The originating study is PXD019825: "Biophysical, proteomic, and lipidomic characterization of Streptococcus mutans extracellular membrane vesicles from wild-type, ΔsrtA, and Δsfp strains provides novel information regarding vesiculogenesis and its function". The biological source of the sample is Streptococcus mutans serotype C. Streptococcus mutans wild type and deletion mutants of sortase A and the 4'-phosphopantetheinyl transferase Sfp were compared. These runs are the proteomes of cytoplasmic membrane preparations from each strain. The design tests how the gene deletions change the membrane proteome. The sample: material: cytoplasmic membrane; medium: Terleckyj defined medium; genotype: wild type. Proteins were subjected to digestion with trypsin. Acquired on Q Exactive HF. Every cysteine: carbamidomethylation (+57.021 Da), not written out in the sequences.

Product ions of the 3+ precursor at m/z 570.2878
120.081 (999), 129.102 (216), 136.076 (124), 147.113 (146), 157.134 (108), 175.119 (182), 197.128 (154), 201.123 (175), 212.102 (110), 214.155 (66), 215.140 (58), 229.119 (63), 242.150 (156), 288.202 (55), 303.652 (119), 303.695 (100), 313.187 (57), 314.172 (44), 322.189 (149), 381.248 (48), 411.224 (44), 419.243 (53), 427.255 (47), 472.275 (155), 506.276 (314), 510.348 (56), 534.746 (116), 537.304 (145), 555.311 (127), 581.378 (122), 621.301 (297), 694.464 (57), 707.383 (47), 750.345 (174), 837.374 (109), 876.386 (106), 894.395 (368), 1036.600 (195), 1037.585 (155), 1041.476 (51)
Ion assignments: 175.119 = y1 +R | 288.202 = y2 +I | 419.243 = y3 +M | 506.276 = y4 +S | 621.301 = y5 +D | 750.345 = y6 +E | 837.374 = y7 +S | 894.395 = y8 +G | 1041.476 = y9 +F | 242.150 = b2 +QL | 313.187 = b3 +A | 555.311 = b5 +IE | 876.386 = y8-18 | 537.304 = b5-18 | 214.155 = a2 | 314.172 = int. AIE | 427.255 = int. LAIE | 120.081 = imm(F)
Possible identities:
1. QLAIELFGSEDSMIR - 90%
Chemical formula: C74H121N19O25S
Calculated mass: 1707.8502 Da
Precursor error: -5.0 ppm
Matched intensity: 57%
Bonds covered: 12 of 14
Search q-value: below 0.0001
Species: Streptococcus mutans
Measured neutral mass: 1707.842 Da